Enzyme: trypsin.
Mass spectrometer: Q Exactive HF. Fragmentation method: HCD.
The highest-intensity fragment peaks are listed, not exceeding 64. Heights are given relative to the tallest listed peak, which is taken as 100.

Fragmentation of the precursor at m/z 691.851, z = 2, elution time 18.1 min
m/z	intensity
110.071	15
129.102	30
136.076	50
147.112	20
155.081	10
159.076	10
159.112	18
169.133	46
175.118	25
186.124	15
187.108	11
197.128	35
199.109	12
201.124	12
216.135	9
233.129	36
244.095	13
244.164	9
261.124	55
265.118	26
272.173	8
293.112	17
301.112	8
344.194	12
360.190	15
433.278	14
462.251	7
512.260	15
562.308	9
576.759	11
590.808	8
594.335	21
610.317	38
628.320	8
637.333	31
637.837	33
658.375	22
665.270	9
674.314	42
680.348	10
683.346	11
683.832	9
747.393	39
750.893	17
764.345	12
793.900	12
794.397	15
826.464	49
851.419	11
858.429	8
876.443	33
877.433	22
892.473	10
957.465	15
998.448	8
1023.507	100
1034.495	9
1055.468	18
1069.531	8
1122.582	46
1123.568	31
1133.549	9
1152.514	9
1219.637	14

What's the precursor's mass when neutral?
Take the m/z, subtract 1.00728, multiply what remains by 2, and you get 1381.687 Da.

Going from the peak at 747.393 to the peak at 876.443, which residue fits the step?
The two peaks differ by 129.050; this matches glutamate (E), residue mass 129.043.

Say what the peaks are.
147.112 y1+ +K
433.278 y4+ +TGK
562.308 y5+ +E
747.393 y7+ +GQ
876.443 y8+ +E
1023.507 y9+ +F
512.260 y9++
1122.582 y10+ +V
1219.637 y11+ +P
610.317 y11++
261.124 b2+ +YP
360.190 b3+ +V
129.102 y1-H2O+
858.429 y8-H2O+
233.129 a2+
683.346 p-NH3++
344.194 internal PVF
136.076 imm(Y)

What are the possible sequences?
YPVFEGQETGKK
Match confidence: confident